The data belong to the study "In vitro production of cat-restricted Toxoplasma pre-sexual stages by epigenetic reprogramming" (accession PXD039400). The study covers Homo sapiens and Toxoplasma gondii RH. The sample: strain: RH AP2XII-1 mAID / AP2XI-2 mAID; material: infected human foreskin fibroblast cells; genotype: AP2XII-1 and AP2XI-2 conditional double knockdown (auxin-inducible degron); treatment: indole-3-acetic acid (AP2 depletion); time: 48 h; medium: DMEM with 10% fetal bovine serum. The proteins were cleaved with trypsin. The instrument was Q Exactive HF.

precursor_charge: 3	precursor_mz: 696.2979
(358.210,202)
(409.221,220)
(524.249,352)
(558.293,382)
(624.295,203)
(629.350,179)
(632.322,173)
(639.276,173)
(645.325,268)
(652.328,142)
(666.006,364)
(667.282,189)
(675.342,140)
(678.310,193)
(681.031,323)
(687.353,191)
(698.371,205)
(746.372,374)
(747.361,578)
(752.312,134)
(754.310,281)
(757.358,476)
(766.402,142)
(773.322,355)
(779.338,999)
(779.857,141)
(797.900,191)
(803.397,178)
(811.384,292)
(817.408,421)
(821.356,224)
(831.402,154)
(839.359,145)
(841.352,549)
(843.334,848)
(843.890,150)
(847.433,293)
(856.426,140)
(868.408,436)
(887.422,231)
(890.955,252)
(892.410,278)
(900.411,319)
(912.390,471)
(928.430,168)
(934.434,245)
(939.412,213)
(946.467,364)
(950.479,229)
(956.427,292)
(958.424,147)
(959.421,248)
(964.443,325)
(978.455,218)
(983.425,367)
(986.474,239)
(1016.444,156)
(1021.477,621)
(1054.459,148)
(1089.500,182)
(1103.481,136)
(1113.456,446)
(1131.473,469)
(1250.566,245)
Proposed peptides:
1. DGDNQSRPSSSLM(ox)GDDFSR	high
Formula: C81H127N27O36S | Intensity explained: 29% | Backbone bonds with an ion: 7 of 18 | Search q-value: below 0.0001 | Protein: GYF domain-containing protein (BN1205_105560, B9QRA2) | Location: 872-890 | Protein's organism: Toxoplasma gondii | Neutral mass: 2085.872 Da | Order not fixed by the main ion series: D1-D3, N4-R7, P8-S11, M13-G14, F17-R19
Peak annotations: y3 409.221, y4 524.249, y5 639.276, y7 843.334, y8 956.427, y16++ 900.411, b7 773.322, b11 1131.473, y7-CH4SO 779.338, y12-CH4SO 1250.566, y16-CH4SO++ 868.408, b11-H2O 1113.456, a11 1103.481